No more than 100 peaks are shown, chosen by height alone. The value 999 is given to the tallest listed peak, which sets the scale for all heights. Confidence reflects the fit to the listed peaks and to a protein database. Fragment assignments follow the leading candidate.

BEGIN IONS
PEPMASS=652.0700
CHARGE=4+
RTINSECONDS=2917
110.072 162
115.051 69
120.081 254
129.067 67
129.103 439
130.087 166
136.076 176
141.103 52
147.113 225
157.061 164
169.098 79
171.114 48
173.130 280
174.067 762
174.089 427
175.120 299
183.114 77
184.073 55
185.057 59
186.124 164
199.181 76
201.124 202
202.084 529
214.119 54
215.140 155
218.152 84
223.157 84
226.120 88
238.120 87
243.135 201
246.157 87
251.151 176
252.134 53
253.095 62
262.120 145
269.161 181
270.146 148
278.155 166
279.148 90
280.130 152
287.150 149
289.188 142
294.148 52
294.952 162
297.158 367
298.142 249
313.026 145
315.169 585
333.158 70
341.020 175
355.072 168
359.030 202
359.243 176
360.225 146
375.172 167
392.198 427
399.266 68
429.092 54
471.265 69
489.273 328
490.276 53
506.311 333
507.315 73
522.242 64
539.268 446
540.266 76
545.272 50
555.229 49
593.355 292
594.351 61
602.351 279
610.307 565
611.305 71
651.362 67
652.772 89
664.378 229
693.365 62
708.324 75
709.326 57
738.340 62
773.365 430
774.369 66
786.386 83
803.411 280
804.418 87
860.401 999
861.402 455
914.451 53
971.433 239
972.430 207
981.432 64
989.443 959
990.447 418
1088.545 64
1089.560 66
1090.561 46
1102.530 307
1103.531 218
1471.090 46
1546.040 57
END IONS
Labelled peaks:
* 120.08 = imm F
* 129.10 = y1-H2O
* 130.09 = y1-NH3
* 136.08 = imm Y
* 147.11 = y1
* 278.16 = y2
* 333.16 = int. AFN
* 375.17 = y3-NH3
* 392.20 = y3
* 522.24 = y4-NH3
* 539.27 = y4
* 540.27 = y4+i
* 610.31 = y5
* 611.31 = y5+i
* 773.37 = y6
* 774.37 = y6+i
* 860.40 = y7
* 861.40 = y7+i
* 971.43 = y8-H2O
* 972.43 = y8-H2O+i
* 989.44 = y8
* 990.45 = y8+i
* 1102.53 = y9
* 1103.53 = y9+i
Shortlist: {"DEKQRDKVSSKN[+0.9840]SLESYAFNMK": "low, 50%", "DEKQ[+0.9840]RDKVSSKNSLESYAFNMK": "very low, 35%", "DEKQRDKVSSKNSLESYAFNMK isolated at M+1": "very low, 5%"}

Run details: Species: Homo sapiens. Fragmented by HCD.